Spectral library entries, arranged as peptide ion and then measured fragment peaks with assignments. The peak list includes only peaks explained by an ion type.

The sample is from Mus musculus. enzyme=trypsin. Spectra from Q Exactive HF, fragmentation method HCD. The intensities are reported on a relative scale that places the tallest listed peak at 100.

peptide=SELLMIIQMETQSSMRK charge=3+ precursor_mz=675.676
	(101.071 19) "imm. Q"
	(102.056 41) "imm. E"
	(104.053 32) "imm. M"
	(129.102 72) "y1-H2O"
	(130.086 39) "y1-NH3"
	(147.113 63) "y1"
	(189.087 48) "a2"
	(217.082 100) "b2"
	(330.166 46) "b3"
	(358.218 30) "int(LLM)"
	(443.250 13) "b4"
	(613.292 26) "y10^2"
	(669.827 37) "y11^2"
	(726.371 31) "y12^2"
	(791.893 37) "y13^2"
	(837.424 22) "y7"
	(848.436 28) "y14^2"
	(966.464 35) "y8"
	(1097.511 34) "y9"
	(1225.560 37) "y10"
	(1338.657 17) "y11"
Reliability: 0.99

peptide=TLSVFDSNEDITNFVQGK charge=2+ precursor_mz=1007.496
	(101.071 10) "imm. Q"
	(120.081 44) "imm. F"
	(129.102 28) "y1-H2O"
	(130.086 18) "y1-NH3"
	(147.113 29) "y1"
	(187.109 25) "y2-NH3"
	(187.144 100) "a2"
	(204.135 46) "y2"
	(215.139 69) "b2"
	(284.160 91) "b3-H2O"
	(302.171 46) "b3"
	(314.181 20) "y3-H2O"
	(315.167 23) "y3-NH3"
	(332.194 50) "y3"
	(383.230 36) "b4-H2O"
	(431.262 26) "y4"
	(449.200 9) "int(SVFD)"
	(578.329 19) "y5"
	(692.372 31) "y6"
	(793.422 49) "y7"
	(906.502 19) "y8"
	(1021.538 29) "y9"
	(1150.570 21) "y10"
	(1351.662 28) "y12"
	(1466.663 26) "y13"
	(1613.728 31) "y14"
Reliability: 0.99